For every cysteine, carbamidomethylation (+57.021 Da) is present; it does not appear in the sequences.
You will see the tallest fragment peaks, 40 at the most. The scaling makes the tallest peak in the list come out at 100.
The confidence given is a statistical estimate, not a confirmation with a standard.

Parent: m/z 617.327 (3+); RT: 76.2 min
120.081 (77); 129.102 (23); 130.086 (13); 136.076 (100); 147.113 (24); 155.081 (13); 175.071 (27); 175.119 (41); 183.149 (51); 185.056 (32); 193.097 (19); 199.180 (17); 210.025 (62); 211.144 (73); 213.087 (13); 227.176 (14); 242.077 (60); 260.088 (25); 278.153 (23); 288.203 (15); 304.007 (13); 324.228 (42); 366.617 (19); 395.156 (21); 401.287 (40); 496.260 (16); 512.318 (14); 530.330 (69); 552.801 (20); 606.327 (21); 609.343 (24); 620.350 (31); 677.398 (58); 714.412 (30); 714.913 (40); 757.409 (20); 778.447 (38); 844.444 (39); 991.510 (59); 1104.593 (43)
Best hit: DSGYPLIIFSHGLGAFR
Estimated probability: 99%
Next best: nothing close
Modified residues: none; Chemical formula: C87H128N22O23; Explained intensity: 64%; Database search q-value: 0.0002; Neutral mass: 1848.959 Da
Ions assigned: 120.081 (immonium F) | 136.076 (immonium Y) | 175.071 (a_2) | 175.119 (y_1) | 183.149 (internal-PL-CO) | 185.056 (b_2-H2O) | 199.180 (internal-LI-CO) | 211.144 (internal-PL) | 227.176 (internal-LI) | 242.077 (b_3-H2O) | 260.088 (b_3) | 324.228 (internal-PLI) | 496.260 (y_9++) | 552.801 (y_10++) | 609.343 (y_11++) | 620.350 (y_6) | 714.412 (y_13++) | 714.913 (y_13++ 13C) | 757.409 (y_7) | 844.444 (y_8) | 991.510 (y_9) | 1104.593 (y_10)

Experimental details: Sample species: Homo sapiens. Sample details: material: oocyte (single cell); time: metaphase II; treatment: in vitro maturation. The enzyme used for digestion was trypsin. How were the spectra acquired? On Q Exactive HF, using HCD.